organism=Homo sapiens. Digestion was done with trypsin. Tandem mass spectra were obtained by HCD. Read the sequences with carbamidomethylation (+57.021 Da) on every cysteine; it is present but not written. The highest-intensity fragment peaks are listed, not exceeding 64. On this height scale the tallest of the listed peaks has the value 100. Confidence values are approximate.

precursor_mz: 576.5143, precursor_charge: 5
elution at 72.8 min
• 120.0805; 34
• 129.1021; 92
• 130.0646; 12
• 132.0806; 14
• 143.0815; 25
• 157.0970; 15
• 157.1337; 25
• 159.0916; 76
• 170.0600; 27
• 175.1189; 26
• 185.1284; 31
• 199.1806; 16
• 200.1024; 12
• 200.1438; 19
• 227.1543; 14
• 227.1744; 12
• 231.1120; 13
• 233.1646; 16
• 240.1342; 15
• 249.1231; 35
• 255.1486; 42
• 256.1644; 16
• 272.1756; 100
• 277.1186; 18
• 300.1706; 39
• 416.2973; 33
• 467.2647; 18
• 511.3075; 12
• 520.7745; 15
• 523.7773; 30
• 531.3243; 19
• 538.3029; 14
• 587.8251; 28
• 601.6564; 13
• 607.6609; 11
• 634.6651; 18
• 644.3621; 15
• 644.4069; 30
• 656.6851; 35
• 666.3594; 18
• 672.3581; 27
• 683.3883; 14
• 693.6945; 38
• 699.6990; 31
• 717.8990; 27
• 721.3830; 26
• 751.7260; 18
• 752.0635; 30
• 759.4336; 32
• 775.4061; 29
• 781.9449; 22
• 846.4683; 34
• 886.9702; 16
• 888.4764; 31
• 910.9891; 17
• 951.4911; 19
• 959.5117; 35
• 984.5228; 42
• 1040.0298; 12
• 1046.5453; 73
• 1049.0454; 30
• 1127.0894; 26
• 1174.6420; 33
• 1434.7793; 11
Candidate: WLLAAAGVEFEEKFIKSAEDLDKLR (confidence 99%)
Modifications: none | Calculated monoisotopic mass: 2877.5276 Da | Share of listed intensity explained: 76% | Residues whose order the peaks leave open: W1-L2, L3-A5, K23-L24
Peak annotations: y1 at 175.1189 | y3 at 416.2973 | y4 at 531.3243 | y5 at 644.4069 | y6 at 759.4336 | y7 at 888.4764 | y8 at 959.5117 | y9 at 1046.5453 | y9++ at 523.7773 | y10 at 1174.6420 | y10++ at 587.8251 | y11++ at 644.3621 | y12 at 1434.7793 | y12++ at 717.8990 | y13++ at 781.9449 | y14++ at 846.4683 | y15++ at 910.9891 | y15+++ at 607.6609 | y16++ at 984.5228 | y16+++ at 656.6851 | y17++ at 1049.0454 | y17+++ at 699.6990 | y19++ at 1127.0894 | y19+++ at 751.7260 | y20+++ at 775.4061 | b2 at 300.1706 | b7 at 683.3883 | y17-H2O++ at 1040.0298 | a2 at 272.1756 | int. GV-CO at 129.1021 | int. AA at 143.0815 | int. GV at 157.0970 | int. LA-CO at 157.1337 | int. LA at 185.1284 | int. LL-CO at 199.1806 | int. AAG at 200.1024 | int. LL at 227.1744 | int. EF-CO at 249.1231 | int. LAA at 256.1644 | int. EF at 277.1186 | imm F at 120.0805 | imm W at 159.0916 | y19+++ isotope at 752.0635